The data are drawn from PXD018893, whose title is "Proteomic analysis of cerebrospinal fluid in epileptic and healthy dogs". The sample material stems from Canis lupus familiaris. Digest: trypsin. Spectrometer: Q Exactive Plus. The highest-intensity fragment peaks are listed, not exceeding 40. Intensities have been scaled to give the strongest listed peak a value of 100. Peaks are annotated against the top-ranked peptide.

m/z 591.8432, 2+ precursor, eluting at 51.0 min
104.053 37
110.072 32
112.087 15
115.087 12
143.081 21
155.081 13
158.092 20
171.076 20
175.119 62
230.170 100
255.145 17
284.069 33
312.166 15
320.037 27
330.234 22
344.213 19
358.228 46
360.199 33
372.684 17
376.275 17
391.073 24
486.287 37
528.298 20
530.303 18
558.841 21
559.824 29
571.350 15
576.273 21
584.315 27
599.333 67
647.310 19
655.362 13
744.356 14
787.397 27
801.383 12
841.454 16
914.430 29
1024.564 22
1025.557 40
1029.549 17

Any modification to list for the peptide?
Yes, it is modified: a TMT 6/10/11-plex tag on the N-terminus.

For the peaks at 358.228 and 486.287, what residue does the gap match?
The peaks are 128.059 apart, matching glutamine (Q) with residue mass 128.059.

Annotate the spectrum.
175.119 = y1, 584.315 = y6, 358.228 = b1, 486.287 = b2, 158.092 = y1-17, 255.145 = y2-17, 312.166 = y3-17, 330.234 = a1, 112.087 = imm(R-17), 230.170 = cleaved tag

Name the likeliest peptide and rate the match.
(tmt)-QQLPGTGPR
Estimated probability: 0.98

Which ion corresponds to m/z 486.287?
Identity of m/z 486.287: b2 - the first 2 residues (QQ), charge 1+.

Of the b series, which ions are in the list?
b1 and b2.

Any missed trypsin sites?
None present.